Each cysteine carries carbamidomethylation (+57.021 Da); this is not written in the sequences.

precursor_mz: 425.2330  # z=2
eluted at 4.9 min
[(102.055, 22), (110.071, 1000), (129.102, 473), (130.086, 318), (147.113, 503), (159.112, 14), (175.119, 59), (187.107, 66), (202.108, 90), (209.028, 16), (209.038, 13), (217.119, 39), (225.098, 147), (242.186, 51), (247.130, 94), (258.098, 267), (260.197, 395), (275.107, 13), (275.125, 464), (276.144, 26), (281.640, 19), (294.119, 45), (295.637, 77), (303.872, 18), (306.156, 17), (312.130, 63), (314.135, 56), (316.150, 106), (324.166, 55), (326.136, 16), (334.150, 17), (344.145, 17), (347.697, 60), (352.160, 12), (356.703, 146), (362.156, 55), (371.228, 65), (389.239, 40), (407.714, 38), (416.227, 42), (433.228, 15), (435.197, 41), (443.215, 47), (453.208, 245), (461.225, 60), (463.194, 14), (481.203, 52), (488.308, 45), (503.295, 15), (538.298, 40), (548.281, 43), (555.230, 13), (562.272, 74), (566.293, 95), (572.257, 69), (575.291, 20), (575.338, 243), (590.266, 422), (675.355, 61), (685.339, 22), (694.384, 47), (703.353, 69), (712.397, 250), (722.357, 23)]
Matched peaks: 147.113 y(1) +K | 260.197 y(2) +I | 389.239 y(3) +E | 488.308 y(4) +V | 575.338 y(5) +S | 712.397 y(6) +H | 356.703 y(6)^2 | 275.125 b(2) +HH | 362.156 b(3) +S | 461.225 b(4) +V | 590.266 b(5) +E | 295.637 b(5)^2 | 703.353 b(6) +I | 129.102 y(1)-H2O | 130.086 y(1)-NH3 | 242.186 y(2)-H2O | 371.228 y(3)-H2O | 694.384 y(6)-H2O | 347.697 y(6)-H2O^2 | 344.145 b(3)-H2O | 443.215 b(4)-H2O | 572.257 b(5)-H2O | 685.339 b(6)-H2O | 247.130 a(2) | 433.228 a(4) | 562.272 a(5) | 675.355 a(6) | 416.227 parent-H2O^2 | 159.112 SV-CO internal | 187.107 SV internal | 225.098 HS internal | 306.156 HSV-H2O internal | 316.150 SVE internal | 324.166 HSV internal | 453.208 HSVE internal | 102.055 imm E | 110.071 imm H
Proposed sequence: HHSVEIK (0.99)
PTMs: none
Calculated monoisotopic mass: 848.4505 Da
Precursor error: +1.2 ppm
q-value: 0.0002
Species: Homo sapiens
Measured neutral mass: 848.451 Da

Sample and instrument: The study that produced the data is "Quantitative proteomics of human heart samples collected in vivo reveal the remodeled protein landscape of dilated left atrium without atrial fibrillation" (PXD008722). The sample was taken from Homo sapiens. Recorded for this sample: material: right atrium biopsy; clinical group: mitral valve regurgitation; fraction: 1. Enzyme: trypsin. For these measurements the instrument was Q Exactive and fragmentation was done by HCD.